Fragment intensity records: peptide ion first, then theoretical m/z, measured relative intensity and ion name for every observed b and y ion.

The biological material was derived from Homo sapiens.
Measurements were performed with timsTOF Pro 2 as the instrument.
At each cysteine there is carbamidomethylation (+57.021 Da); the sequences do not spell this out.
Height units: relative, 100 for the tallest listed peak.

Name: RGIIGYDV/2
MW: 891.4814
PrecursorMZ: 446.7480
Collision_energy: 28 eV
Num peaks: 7
233.113 15 y2
327.214 26 b3
440.298 26 b4
497.319 100 b5
660.383 44 b6
679.366 23 y6
775.410 52 b7

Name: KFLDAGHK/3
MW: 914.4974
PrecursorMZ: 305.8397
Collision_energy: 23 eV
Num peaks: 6
284.172 19 y2
341.193 100 y3
412.230 48 y4
504.282 63 b4
527.257 39 y5
640.341 54 y6

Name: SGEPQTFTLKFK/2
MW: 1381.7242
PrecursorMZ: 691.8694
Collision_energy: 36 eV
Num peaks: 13
274.103 63 b3
294.181 69 y2
371.156 60 b4
422.276 32 y3
499.215 96 b5
535.360 77 y4
636.408 74 y5
747.331 53 b7
783.476 35 y6
848.378 62 b8
884.524 100 y7
1012.583 55 y8
1109.635 72 y9

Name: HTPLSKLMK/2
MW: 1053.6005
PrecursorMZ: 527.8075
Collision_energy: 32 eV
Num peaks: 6
278.153 52 y2
391.237 41 y3
519.332 56 y4
606.364 53 y5
664.378 100 b6
816.501 64 y7

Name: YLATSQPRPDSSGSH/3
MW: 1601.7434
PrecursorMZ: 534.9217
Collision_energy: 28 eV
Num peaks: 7
277.155 55 b2
470.218 17 y9^2
474.194 100 y5
628.287 64 y12^2
663.805 31 y13^2
720.347 19 y14^2
1154.518 14 y11

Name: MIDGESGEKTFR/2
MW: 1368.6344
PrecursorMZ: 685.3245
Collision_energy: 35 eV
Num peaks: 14
245.132 47 b2
322.187 36 y2
360.159 11 b3
417.180 92 b4
423.235 100 y3
551.330 23 y4
680.373 24 y5
690.276 38 b7
737.394 47 y6
824.426 74 y7
953.469 25 y8
1010.490 38 y9
1125.517 48 y10
1238.601 60 y11

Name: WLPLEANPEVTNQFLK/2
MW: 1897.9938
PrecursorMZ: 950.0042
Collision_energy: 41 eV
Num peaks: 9
535.324 39 y4
639.350 69 b5
710.387 19 b6
750.414 17 y6
824.430 100 b7
978.525 59 y8
1075.578 37 y9
1189.621 47 y10
1260.658 17 y11

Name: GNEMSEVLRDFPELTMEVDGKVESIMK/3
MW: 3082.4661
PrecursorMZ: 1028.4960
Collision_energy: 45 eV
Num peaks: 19
301.114 43 b3
432.155 14 b4
503.766 75 y9^2
553.300 100 y10^2
683.341 36 y12^2
688.319 72 b12^2
706.380 25 y6
790.407 48 y14^2
809.383 28 b14^2
891.497 37 y8
903.455 51 y16^2
1006.524 46 y9
1105.592 12 y10
1239.088 27 b22^2
1303.609 12 b23^2
1365.675 36 y12
1392.187 35 y24^2
1504.674 33 b13
1617.758 53 b14

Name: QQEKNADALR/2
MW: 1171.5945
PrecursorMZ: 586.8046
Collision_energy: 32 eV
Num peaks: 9
288.203 32 y2
359.240 9 y3
474.267 9 y4
545.304 100 y5
628.305 7 b5
699.342 20 b6
814.369 15 b7
885.406 9 b8
998.490 42 b9

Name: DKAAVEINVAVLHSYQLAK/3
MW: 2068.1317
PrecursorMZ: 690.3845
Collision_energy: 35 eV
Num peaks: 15
315.166 24 b3
386.203 45 b4
459.293 51 y4
671.878 100 y12^2
727.398 100 b7
728.420 59 y13^2
841.441 100 b8
846.447 51 y7
869.960 96 b16^2
940.510 90 b9
959.531 84 y8
1129.636 20 y10
1223.699 73 b12
1228.705 49 y11
1342.748 45 y12